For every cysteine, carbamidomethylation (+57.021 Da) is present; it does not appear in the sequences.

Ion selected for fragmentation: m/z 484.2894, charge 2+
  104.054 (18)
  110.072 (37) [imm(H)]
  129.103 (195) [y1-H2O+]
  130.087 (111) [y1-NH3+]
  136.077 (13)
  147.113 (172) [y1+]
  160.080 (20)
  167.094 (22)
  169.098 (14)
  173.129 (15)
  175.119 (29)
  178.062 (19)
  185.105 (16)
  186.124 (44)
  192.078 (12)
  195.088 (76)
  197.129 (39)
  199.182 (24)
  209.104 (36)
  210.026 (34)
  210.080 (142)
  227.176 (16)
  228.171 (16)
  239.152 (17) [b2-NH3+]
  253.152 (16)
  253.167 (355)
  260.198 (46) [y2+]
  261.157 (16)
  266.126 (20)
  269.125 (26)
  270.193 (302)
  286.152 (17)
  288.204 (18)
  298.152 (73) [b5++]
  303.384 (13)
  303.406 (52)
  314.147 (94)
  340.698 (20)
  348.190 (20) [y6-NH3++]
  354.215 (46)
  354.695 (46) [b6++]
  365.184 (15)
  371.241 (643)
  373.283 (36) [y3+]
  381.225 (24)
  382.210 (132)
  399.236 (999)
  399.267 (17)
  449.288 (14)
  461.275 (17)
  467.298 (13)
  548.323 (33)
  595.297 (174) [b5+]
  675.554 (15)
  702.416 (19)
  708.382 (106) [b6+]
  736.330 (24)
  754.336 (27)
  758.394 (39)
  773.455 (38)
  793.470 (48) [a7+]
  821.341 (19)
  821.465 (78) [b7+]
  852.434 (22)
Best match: VRSHDLLK [0.85] / none of these [0.15]
Modifications: none | Monoisotopic mass: 966.5611 Da | Mass error: +3.3 ppm | Share of listed intensity explained: 24% | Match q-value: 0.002 | Protein: Pyruvate carboxylase (Pcb, Q0E9E2) | Taxon: Drosophila melanogaster | Neutral mass: 966.564 Da | Order taken from the database: V1-D5

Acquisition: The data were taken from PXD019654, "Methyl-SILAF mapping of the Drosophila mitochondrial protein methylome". Sample source (organism): Drosophila melanogaster. Enzyme used for proteolysis: trypsin. Peptide fragmentation: HCD.